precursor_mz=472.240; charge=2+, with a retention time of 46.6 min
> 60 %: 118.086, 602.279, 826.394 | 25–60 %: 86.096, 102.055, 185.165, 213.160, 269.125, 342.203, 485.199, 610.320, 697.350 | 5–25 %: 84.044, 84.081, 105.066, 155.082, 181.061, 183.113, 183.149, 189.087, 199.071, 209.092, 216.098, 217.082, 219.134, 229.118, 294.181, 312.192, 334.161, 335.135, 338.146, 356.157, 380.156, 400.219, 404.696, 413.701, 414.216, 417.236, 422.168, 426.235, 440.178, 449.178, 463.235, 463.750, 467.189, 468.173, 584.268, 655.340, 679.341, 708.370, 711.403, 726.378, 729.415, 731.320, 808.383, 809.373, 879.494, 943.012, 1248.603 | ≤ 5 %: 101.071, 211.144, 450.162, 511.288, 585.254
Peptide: VLEPGNSEV
Estimated probability: 99%
PTMs: none
Chemical formula: C40H66N10O16
Calculated mass: 942.4658 Da
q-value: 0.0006
From protein: RNA-binding protein RO60 (RO60, P10155)
Organism: Homo sapiens
Neutral mass: 942.465 Da
Labelled peaks:
118.086	y1
334.161	y3
602.279	y6
731.320	y7
213.160	b2
342.203	b3
610.320	b6
697.350	b7
826.394	b8
229.118	y2-H2O
584.268	y6-H2O
585.254	y6-NH3
679.341	b7-H2O
808.383	b8-H2O
809.373	b8-NH3
185.165	a2
463.235	parent-H2O(2+)
155.082	int. PG
189.087	int. SE-CO
199.071	int. SE-H2O
217.082	int. SE
269.125	int. PGN
356.157	int. PGNS
485.199	int. PGNSE
84.044	E-H2O immonium
86.096	L/I immonium
102.055	E immonium
Probably mixed in: SQPLTQATV [z=2] - b2 216.098, y2 219.134, b4 426.235, b6 655.340, b7 726.378, y7 729.415

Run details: The sample comes from Homo sapiens. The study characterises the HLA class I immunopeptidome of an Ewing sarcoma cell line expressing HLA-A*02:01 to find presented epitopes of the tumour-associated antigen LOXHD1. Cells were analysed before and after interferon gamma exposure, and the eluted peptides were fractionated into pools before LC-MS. The spectra come from peptides that were not subjected to protease digestion. Instrument = Orbitrap Fusion.